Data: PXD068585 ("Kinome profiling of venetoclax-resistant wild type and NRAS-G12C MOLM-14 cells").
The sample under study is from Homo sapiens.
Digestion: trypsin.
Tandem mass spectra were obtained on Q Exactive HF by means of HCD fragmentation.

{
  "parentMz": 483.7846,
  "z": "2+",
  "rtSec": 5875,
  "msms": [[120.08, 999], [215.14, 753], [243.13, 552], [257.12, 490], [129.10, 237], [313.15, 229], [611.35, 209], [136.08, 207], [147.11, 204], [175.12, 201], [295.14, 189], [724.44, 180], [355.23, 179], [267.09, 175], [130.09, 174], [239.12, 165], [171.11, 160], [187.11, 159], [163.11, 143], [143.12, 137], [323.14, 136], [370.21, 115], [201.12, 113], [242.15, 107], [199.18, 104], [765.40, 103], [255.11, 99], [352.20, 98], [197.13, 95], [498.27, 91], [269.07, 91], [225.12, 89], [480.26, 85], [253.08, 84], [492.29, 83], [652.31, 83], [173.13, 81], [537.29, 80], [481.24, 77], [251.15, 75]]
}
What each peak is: {"y2 +HT": 257.12, "y3 +I": 370.21, "y4 +Q": 498.27, "y5 +L": 611.35, "y6 +I": 724.44, "b2 +LE": 243.13, "y2-H2O": 239.12, "y3-H2O": 352.20, "y4-H2O": 480.26, "y4-NH3": 481.24, "b2-H2O": 225.12, "a2": 215.14, "int(ILQ)": 355.23, "int(LQIH)": 492.29}
Match: LEILQIHT - firm, 99%
Modified residues: none
Elemental formula: C44H75N11O13
Theoretical neutral mass: 965.5546 Da
Cleavages seen: 5 of 7
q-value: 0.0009
Protein: Transitional endoplasmic reticulum ATPase (VCP, P55072)
Stretches of unproven order: L1-E2, H7-T8